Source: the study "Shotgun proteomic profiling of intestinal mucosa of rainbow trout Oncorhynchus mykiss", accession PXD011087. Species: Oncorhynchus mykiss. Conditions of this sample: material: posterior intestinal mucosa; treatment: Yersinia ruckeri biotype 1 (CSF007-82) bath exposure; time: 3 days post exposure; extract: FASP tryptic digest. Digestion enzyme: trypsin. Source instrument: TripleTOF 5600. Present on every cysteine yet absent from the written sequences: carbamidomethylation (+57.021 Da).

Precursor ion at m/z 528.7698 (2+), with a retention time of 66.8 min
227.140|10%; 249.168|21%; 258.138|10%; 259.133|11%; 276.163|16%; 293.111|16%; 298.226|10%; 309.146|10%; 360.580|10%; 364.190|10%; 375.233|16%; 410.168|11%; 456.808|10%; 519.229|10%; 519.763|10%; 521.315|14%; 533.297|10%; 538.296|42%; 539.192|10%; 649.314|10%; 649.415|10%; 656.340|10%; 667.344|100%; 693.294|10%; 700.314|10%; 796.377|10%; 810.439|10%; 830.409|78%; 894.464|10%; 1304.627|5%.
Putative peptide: (ac)-ALYEYVTR
Chance of being right: 99%
Competing matches: none in contention
Mods: acetylation on the N-terminus | Chemical formula: C49H73N11O15 | Theoretical neutral mass: 1055.5288 Da | Precursor mass error: -3.5 ppm | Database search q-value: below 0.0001
Peak labels: b(2) (227.14); y(2) (276.16); int. YE (293.11); int. YVT (364.19); y(3) (375.23); p-18^2 (519.76); y(4) (538.30); y(5) (667.34); y(6) (830.41)